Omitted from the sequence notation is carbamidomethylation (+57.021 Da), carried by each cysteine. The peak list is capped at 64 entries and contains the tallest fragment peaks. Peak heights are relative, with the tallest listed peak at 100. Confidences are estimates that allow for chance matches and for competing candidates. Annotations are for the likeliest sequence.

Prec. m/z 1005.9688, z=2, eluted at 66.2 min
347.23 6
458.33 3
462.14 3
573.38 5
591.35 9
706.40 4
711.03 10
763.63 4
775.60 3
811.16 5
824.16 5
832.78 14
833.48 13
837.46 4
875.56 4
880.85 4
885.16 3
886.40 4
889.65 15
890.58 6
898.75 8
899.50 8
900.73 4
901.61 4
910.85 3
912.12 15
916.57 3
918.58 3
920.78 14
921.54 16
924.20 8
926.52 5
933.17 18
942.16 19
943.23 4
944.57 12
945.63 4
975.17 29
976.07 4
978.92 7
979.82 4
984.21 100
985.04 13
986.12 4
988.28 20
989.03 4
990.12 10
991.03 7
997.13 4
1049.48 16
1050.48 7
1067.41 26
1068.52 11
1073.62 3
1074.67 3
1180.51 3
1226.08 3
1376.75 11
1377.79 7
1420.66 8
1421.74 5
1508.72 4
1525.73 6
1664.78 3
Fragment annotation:
- y3, 347.23
- y4, 462.14
- y5, 591.35
- y6, 706.40
- y9, 1067.41
- y10, 1180.51
- y13, 1525.73
- y13^2, 763.63
- y16^2, 920.78
- b9, 944.57
- b13, 1420.66
- b15, 1664.78
- y5-H2O, 573.38
- y9-H2O, 1049.48
- y13-NH3, 1508.72
- y16-H2O^2, 912.12
- b9-H2O, 926.52
- a5, 458.33
- a9, 916.57
- parent-H2O^2, 997.13
- b9 iso1, 945.63
- y9 iso1, 1068.52
- b13 iso1, 1421.74
Best hit: GLPAFPTFIPPEDEDLSK and a calcium ion in place of two protons (+37.947 Da), position not fixed by the fragments
ID confidence: weak

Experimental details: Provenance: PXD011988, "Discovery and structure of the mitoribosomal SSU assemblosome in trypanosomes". Organism of origin: Trypanosoma brucei brucei TREU927. Proteins were proteolysed with trypsin. Data acquired on LTQ Orbitrap Elite. Fragment masses are of low resolution, good to about 0.5 m/z.